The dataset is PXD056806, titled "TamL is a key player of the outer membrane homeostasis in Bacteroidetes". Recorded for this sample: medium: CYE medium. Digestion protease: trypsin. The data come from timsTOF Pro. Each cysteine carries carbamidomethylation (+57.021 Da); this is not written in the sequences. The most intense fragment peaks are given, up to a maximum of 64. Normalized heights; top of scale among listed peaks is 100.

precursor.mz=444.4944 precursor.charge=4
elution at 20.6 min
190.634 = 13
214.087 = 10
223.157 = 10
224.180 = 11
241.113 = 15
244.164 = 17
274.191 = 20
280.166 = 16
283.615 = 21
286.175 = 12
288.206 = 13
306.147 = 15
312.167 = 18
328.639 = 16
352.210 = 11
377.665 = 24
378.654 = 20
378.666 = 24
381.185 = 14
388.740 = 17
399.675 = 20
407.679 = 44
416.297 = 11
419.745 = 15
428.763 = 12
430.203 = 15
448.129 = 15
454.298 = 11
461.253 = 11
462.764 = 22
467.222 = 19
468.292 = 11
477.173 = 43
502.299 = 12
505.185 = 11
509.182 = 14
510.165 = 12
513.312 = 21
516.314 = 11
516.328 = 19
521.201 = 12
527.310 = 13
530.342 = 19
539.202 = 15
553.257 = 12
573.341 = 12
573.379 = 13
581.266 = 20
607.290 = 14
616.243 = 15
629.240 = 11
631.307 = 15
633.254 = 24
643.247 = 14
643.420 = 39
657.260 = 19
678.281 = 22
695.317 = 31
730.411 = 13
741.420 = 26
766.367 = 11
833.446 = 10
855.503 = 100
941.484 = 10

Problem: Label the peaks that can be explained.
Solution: 416.297 y3 +IRK, 530.342 y4 +N, 643.420 y5 +L, 855.503 y7 +PD, 467.222 b4, 581.266 b5 +N, 695.317 b6 +N, 513.312 y4-NH3, 741.420 y6-NH3, 419.745 y7-NH3^2, 678.281 b6-NH3, 223.157 a2

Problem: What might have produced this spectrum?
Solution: HITDNNPKPDLNIRK, 0.99

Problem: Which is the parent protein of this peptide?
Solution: DNA 3'-5' helicase (SAMN05444388_11062, A0A1M5SN30), residues 692 to 706 (other genes whose proteins hold it: 1).

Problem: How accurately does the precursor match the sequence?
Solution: Computed m/z 444.4944, giving 0.0 ppm error.

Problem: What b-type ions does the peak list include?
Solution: b4, b5 and b6.

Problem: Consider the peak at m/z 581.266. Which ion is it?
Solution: m/z 581.266 is due to b5, that is, the first 5 residues (HITDN), charge 1+.